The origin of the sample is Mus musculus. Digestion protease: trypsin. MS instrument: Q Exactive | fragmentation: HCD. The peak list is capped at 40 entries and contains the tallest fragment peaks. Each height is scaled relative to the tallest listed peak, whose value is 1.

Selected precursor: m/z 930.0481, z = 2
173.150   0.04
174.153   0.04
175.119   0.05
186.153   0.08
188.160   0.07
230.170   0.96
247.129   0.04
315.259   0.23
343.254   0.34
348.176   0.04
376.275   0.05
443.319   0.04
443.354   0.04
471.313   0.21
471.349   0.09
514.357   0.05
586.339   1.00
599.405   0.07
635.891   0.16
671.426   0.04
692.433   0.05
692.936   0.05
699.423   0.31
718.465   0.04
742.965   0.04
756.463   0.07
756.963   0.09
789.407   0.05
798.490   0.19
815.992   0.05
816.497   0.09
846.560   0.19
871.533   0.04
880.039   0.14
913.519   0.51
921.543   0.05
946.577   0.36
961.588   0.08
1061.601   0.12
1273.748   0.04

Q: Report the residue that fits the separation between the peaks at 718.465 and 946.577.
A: Gap of 228.112 observed, consistent with residue mass 228.111 for lysine (K) with succinylation.

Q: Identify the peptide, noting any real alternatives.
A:
* (+229.16)-LQDLVDK(+100.02)LQTK(+229.16)	highly likely, 90%

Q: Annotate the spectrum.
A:
m/z 376.275: y1 +K(+229.16)
m/z 718.465: y4 +LQT
m/z 946.577: y5 +K(+100.02)
m/z 1061.601: y6 +D
m/z 1273.748: y8 +LV
m/z 343.254: b1 +(+229.16)-L
m/z 471.313: b2 +Q
m/z 586.339: b3 +D
m/z 699.423: b4 +L
m/z 798.490: b5 +V
m/z 913.519: b6 +D
m/z 315.259: a1
m/z 443.319: a2
m/z 671.426: a4
m/z 921.543: prec-NH3^2+
m/z 230.170: intact tag

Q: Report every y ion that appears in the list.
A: y1, y4, y5, y6 and y8.